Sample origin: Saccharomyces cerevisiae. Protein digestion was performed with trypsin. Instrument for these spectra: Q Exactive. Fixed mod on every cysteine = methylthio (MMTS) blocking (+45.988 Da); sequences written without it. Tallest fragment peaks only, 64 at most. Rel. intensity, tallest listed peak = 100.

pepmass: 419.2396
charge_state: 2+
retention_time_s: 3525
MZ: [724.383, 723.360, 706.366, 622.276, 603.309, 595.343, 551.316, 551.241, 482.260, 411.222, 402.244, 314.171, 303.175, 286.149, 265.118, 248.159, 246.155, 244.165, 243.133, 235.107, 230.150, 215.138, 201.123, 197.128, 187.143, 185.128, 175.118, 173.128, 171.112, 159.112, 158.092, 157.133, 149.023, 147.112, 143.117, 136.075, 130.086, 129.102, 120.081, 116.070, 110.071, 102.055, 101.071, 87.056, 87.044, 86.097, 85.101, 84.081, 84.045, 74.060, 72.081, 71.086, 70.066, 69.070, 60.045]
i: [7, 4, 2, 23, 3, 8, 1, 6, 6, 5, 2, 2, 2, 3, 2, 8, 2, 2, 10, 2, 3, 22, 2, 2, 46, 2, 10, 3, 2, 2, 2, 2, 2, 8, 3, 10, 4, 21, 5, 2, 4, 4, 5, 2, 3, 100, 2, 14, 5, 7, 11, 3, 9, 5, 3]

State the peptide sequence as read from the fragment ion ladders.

The 2+ precursor ion, m/z 419.2396, has neutral mass 836.465 Da.

Reading the y ions from the C-terminus, with water plus a proton (19.018) as the start:
y1 147.112: +128.094 = K
y2 248.159: +101.047 = T
y3 411.222: +163.063 = Y
y4 482.260: +71.038 = A
y5 595.343: +113.083 = L/I
y6 724.383: +129.040 = E
Last y ion to whole peptide (MH+): 113.09 = L/I

Peptide match IEIAYTK; calc. mass 836.464 Da. The mass differences alone cannot distinguish L from I.

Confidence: near certain, 99%
Peaks accounted for: 74.060 = imm(T), 84.045 = imm(E-18), 84.081 = imm(K-17), 86.097 = imm(L/I), 102.055 = imm(E), 129.102 = y1-18, 130.086 = y1-17, 136.075 = imm(Y), 147.112 = y1, 157.133 = internal IA-28, 185.128 = internal IA, 215.138 = a2, 230.150 = y2-18, 235.107 = internal AY, 243.133 = b2, 248.159 = y2, 265.118 = internal YT, 314.171 = internal EIA, 411.222 = y3, 482.260 = y4, 595.343 = y5, 724.383 = y6